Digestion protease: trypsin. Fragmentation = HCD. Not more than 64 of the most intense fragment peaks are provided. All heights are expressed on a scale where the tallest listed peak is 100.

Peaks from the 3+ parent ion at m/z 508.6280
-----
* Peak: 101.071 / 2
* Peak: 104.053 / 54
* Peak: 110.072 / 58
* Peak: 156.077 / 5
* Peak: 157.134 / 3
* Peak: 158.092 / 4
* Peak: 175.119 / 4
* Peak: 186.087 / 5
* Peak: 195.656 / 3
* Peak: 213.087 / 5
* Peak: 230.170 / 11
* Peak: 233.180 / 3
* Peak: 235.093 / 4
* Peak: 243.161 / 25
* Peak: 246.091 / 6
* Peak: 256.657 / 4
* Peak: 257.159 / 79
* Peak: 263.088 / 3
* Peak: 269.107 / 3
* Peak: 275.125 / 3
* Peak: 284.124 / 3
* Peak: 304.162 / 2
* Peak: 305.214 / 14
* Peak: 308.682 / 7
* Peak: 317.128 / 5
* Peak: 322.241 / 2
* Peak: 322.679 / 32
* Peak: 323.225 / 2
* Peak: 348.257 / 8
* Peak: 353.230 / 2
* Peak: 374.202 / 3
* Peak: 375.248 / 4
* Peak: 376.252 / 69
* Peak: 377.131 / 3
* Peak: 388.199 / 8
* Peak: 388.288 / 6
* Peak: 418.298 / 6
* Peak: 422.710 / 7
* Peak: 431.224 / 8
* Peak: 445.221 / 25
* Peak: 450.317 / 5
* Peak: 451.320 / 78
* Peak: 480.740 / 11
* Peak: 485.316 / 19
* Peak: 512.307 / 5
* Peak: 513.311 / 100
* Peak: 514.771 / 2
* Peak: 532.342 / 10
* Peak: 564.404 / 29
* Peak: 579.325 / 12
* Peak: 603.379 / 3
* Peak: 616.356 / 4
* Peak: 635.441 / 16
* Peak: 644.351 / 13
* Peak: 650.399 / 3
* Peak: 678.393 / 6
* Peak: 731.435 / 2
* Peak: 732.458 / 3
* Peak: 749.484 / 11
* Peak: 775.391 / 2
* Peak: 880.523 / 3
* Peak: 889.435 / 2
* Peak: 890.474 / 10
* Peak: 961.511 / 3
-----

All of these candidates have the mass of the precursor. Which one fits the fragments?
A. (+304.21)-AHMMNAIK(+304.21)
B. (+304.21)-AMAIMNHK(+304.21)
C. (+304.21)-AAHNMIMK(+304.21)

(+304.21)-AHMMNAIK(+304.21), option A.

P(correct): 0.99
Annotation:
ion	m/z
y1	451.320
y2	564.404
y3	635.441
y4	749.484
y4^2+	375.248
y5	880.523
b1	376.252
b2	513.311
b2^2+	257.159
b3	644.351
b3^2+	322.679
b4	775.391
b4^2+	388.199
b5	889.435
b5^2+	445.221
b6^2+	480.740
y4-17	732.458
a1	348.257
a2	485.316
a3	616.356
NA-28 internal	158.092
NA internal	186.087
MM-28 internal	235.093
MN internal	246.091
MM internal	263.088
HM internal	269.107
MNA internal	317.128
MMN internal	377.131
imm. M	104.053
imm. H	110.072
intact tag	305.214